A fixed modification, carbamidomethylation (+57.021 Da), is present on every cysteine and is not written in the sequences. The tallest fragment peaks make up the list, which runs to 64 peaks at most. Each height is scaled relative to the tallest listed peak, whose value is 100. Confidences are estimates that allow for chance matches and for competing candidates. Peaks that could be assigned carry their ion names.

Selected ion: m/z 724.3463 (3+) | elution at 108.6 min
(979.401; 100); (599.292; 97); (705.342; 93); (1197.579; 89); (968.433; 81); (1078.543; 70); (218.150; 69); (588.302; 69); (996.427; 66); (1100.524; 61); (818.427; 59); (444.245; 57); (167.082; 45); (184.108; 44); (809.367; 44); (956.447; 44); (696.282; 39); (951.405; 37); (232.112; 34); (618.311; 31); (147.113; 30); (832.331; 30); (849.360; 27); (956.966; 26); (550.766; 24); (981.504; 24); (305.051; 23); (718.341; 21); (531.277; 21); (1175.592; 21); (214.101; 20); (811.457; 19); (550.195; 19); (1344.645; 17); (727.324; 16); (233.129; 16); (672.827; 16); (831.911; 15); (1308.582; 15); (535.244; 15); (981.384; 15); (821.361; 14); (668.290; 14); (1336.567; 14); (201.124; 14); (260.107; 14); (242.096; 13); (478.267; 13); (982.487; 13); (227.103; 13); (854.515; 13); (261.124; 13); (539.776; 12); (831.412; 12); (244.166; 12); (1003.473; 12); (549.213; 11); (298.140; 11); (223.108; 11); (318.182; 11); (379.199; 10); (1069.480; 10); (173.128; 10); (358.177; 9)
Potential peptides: unknown

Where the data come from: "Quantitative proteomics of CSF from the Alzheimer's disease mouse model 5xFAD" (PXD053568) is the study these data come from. Sample origin: Mus musculus. The sample: material: cerebrospinal fluid. The proteins had been digested by trypsin. MS instrument: Q Exactive HF | fragmentation: HCD.